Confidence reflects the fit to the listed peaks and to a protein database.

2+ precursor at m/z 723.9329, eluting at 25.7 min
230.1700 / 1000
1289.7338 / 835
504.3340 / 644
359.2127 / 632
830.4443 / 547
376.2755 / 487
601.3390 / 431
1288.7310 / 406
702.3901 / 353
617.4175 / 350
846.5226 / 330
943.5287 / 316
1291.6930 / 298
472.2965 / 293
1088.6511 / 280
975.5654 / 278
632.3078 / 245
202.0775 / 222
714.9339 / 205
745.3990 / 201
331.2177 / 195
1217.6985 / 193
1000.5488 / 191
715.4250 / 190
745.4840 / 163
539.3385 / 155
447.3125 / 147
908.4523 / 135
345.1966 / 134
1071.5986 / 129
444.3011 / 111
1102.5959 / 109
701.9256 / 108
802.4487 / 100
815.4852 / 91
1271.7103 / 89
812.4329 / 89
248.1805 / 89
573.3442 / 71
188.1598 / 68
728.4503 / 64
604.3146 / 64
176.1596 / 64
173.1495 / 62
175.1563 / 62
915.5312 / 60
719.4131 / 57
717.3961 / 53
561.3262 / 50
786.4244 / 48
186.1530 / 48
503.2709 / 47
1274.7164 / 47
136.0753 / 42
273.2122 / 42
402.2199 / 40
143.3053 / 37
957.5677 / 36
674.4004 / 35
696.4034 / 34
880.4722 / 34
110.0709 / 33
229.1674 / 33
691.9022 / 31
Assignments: 230.1700 tag ion, 504.3340 y3+, 359.2127 b1+, 830.4443 b5+, 376.2755 y1+, 601.3390 b3+, 702.3901 b4+, 617.4175 y4+, 846.5226 y6+, 943.5287 b6+, 472.2965 b2+, 1088.6511 y8+, 975.5654 y7+, 331.2177 a1+, 1000.5488 b7+, 715.4250 parent-NH3++, 447.3125 y2+, 444.3011 a2+, 802.4487 a5+, 812.4329 b5-H2O+, 573.3442 a3+, 728.4503 y5-NH3+, 915.5312 a6+
Assignment: [+229.1629]-EIETQLGAK[+229.1629]
Match probability: 50%
Lower-ranked matches: [+229.1629]-EIETQIGAK[+229.1629] (50%)
I/L variants: identical fragment masses.

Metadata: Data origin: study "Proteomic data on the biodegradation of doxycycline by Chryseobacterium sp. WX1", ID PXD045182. Organism of origin: Chryseobacterium sp. P567. The sample: strain: WX1; material: cells; time: 24 h; medium: doxycycline degradation medium. The enzyme used for digestion was trypsin. Spectra were acquired by HCD fragmentation; the instrument was Orbitrap Exploris 480.